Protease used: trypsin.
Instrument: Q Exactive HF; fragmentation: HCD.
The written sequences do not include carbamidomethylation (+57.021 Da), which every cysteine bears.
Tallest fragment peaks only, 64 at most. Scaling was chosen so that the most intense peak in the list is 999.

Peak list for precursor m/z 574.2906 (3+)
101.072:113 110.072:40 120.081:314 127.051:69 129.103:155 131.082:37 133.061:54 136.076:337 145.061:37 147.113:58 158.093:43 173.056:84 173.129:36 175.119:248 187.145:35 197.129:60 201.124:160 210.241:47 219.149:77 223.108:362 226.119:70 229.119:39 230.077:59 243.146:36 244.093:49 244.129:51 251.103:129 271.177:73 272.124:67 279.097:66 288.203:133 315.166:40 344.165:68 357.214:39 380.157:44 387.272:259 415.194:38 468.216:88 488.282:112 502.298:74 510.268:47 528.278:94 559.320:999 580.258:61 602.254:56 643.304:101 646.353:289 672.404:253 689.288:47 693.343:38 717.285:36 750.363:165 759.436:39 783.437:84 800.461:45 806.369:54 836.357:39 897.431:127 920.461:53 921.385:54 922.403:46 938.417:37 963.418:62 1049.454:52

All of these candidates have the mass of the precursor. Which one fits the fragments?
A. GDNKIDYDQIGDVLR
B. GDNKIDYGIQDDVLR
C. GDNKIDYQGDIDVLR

The answer is GDNKIDYDQIGDVLR, option A. Ion types: b and y; matched: 13 for A, 9 for B and 9 for C.

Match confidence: very high
Peak identities: 101.072 (Q immonium); 136.076 (Y immonium); 145.061 (a2); 158.093 (y1-17); 173.056 (b2); 175.119 (y1); 201.124 (internal ID-28); 229.119 (internal ID); 230.077 (internal DN); 243.146 (internal NK); 244.093 (internal DQ); 251.103 (internal DY-28); 271.177 (y2-17); 272.124 (internal GDV); 279.097 (internal DY); 288.203 (y2); 357.214 (internal KID); 387.272 (y3); 415.194 (b4); 502.298 (y4); 510.268 (b5-18); 528.278 (b5); 559.320 (y5); 643.304 (b6); 672.404 (y6); 783.437 (y7-17); 800.461 (y7); 806.369 (b7); 1049.454 (b9)